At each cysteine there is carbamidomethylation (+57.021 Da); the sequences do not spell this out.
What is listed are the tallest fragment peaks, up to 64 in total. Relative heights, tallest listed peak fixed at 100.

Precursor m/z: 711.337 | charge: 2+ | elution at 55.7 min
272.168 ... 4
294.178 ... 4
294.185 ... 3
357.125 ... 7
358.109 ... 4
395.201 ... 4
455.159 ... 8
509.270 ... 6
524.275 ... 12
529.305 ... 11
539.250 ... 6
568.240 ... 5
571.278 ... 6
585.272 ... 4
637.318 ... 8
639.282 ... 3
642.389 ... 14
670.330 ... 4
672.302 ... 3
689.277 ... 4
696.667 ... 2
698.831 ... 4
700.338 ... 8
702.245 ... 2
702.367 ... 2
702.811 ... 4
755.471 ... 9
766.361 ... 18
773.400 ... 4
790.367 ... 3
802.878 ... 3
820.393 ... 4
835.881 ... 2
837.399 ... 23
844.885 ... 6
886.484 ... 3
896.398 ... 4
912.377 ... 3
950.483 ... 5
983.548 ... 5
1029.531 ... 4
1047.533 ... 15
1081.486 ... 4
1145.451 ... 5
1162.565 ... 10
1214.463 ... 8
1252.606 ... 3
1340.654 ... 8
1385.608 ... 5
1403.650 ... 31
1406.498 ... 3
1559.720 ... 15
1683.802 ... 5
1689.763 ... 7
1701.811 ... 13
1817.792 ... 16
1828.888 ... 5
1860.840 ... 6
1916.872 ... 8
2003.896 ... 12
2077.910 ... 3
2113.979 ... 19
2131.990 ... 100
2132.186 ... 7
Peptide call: QMDPLAEELM(ox)TK
Reliability: almost certain, 99%
Modified residues: oxidation on M10; Formula: C59H100N14O22S2; Calculated monoisotopic mass: 1420.6578 Da; Observed mass: 1420.659 Da
Marked peaks:
| m/z | ion |
|---|---|
| 357.13 | b_3-18 |
| 358.11 | b_3-17 |
| 395.20 | y_3 |
| 455.16 | b_4-17 |
| 524.28 | y_9(2+) |
| 568.24 | b_5-17 |
| 585.27 | b_5 |
| 637.32 | y_5 |
| 639.28 | b_6-17 |
| 702.37 | y_6-64 |
| 702.81 | p-17(2+) |
| 766.36 | y_6 |
| 773.40 | y_7-64 |
| 837.40 | y_7 |
| 886.48 | y_8-64 |
| 950.48 | y_8 |
| 1029.53 | y_9-18 |
| 1047.53 | y_9 |
| 1162.57 | y_10 |

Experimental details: enzyme=trypsin. The peptides were measured on timsTOF Pro.